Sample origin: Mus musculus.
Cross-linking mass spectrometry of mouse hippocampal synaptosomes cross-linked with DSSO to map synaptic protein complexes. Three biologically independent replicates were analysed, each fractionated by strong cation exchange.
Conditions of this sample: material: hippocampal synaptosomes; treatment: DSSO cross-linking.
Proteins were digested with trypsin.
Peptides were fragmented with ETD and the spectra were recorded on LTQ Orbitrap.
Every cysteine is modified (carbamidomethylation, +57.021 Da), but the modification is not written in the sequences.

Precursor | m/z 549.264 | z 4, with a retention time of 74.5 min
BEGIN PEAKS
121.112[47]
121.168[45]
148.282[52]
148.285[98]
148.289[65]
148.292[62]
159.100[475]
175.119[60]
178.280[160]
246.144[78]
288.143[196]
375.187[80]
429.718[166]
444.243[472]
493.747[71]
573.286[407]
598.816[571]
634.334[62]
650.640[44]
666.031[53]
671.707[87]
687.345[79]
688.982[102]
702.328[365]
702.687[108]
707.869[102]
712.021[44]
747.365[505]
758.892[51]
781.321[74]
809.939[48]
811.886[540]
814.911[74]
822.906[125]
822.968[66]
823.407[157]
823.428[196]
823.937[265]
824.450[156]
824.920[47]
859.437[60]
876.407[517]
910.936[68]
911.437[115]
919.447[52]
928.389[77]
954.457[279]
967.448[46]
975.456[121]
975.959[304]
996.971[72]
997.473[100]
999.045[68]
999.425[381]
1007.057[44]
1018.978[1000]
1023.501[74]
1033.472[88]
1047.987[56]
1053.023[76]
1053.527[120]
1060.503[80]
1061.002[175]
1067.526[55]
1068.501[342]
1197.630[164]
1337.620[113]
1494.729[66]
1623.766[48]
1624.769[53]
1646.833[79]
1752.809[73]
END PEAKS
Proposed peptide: IDEM[Oxidation]VCFALPQREERER
Confidence: almost certain, 99%
Modifications: oxidation on M4
Molecular formula: C91H148N28O31S2
Calculated mass: 2193.0307 Da
Explained intensity: 64%
Bonds covered: 13 of 16
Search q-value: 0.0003
Protein: ATPase family AAA domain-containing protein 3A (Atad3a, Q925I1)
Protein positions: 466-482
Species: Mus musculus
Neutral mass: 2193.027 Da
Annotation: 159.100: z1; 175.119: y1; 246.144: c2; 288.143: z2; 375.187: c3; 429.718: z6++; 444.243: z3; 493.747: z7++; 573.286: z4; 598.816: z9++; 634.334: z10++; 650.640: z15+++; 688.982: z16+++; 702.328: z5; 707.869: z11++; 747.365: c12++; 781.321: c6; 811.886: c13++; 859.437: z6+H; 876.407: c14++; 910.936: z14++; 911.437: z14++ 13C; 928.389: c7; 954.457: c15++; 975.456: z15++; 999.425: c8; 1018.978: c16++; 1197.630: z9+H; 1337.620: c11